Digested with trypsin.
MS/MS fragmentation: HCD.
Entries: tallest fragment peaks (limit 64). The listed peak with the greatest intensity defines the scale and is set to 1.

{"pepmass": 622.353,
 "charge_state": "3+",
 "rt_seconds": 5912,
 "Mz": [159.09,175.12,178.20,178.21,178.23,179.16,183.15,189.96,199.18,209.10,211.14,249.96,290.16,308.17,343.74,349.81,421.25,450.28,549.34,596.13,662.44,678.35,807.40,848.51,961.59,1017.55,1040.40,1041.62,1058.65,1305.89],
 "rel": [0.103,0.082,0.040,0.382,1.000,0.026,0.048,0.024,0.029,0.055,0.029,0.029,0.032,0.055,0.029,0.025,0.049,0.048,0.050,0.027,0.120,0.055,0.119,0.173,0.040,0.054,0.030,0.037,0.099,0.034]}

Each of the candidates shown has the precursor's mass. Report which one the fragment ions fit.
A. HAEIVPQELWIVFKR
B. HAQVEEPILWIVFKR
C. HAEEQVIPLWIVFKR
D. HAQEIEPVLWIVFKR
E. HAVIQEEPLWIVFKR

E, sequence HAVIQEEPLWIVFKR. Matched ions (b and y): 8 for A, 8 for B, 10 for C, 8 for D and 13 for E.

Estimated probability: 0.99
Fragment annotation: {"159.09": "imm(W)", "175.12": "y1", "183.15": "int. PL-CO", "209.10": "b2", "211.14": "int. PL", "290.16": "b3-H2O", "308.17": "b3", "421.25": "b4", "450.28": "y3", "549.34": "y4", "662.44": "y5", "678.35": "b6", "807.40": "b7", "848.51": "y6", "961.59": "y7", "1017.55": "b9", "1041.62": "y8-NH3", "1058.65": "y8"}